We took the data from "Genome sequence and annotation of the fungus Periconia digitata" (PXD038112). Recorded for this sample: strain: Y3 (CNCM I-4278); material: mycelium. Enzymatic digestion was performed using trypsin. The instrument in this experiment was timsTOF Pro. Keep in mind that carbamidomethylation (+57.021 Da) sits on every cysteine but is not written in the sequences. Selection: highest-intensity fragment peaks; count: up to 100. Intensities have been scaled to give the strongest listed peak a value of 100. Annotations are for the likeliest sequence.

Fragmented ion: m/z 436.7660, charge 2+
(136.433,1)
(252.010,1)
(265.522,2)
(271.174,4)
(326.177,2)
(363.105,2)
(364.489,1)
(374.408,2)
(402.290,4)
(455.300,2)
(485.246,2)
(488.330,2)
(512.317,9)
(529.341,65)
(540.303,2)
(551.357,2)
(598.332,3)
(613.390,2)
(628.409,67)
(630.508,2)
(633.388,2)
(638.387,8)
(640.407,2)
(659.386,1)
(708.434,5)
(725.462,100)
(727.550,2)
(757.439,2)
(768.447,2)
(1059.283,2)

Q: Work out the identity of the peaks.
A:
- y6, 725.462
- y5, 628.409
- y4, 529.341
- y4-NH3, 512.317
- y6-NH3, 708.434
- y2-NH3, 271.174
- int PVQLL, 551.357

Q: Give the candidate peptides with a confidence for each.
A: FPVQLLR 0.95

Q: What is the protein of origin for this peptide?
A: Major facilitator superfamily (MFS) profile domain-containing protein (PDIGIT_LOCUS2717, A0A9W4XIF9), residues 305 to 311.

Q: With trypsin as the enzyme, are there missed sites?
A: Count: 0.

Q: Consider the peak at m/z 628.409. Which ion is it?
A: Assignment for m/z 628.409: y5, i.e. the last 5 residues (VQLLR), charge 1+.

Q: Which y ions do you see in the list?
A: y4, y5 and y6.